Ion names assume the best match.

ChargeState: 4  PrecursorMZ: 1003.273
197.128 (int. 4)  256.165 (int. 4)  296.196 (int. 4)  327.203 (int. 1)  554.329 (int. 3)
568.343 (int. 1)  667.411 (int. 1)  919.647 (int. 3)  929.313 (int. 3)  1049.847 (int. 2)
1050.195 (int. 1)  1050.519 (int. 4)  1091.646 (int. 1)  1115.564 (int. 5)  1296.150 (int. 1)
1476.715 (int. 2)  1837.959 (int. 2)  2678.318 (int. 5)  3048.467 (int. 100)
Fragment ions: y22++ 1296.15 | y23+ 2678.32 | y27+ 3048.47 | y28+++ 1049.85 | b3+ 256.17 | b7+ 568.34 | b8+ 667.41 | VP internal 197.13 | VPV internal 296.20 | AIAA internal 327.20
Peptide matches:
1) AIAIAAGVPVVPGTDSPISSLH(cam)EAHEFSNTYGFPIIFK [long shot]
2) AIAIAAGVPVVPGTDSPISSLHEAH(cam)EFSNTYGFPIIFK [long shot]
3) AIAIAAGVPVVPGTDSPISSLHEAHE(cam)FSNTYGFPIIFK [long shot]
4) AIAIAAGVPVVPGTDSPISSLHE(cam)AHEFSNTYGFPIIFK [long shot]
The peaks do not settle the modification site.

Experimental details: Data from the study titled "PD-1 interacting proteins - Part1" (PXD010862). Sample origin: Mus musculus. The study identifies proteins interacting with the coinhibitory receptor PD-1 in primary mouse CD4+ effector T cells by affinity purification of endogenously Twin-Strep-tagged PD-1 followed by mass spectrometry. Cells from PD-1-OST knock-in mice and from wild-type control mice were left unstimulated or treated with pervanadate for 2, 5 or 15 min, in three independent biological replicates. The sample: material: CD4+ effector T cells; extract: Strep-Tactin affinity purification of PD-1 complexes. The proteins were cleaved with trypsin. Measured on Orbitrap Fusion Lumos. The software merged each recognised isotope cluster into one peak at charge 1.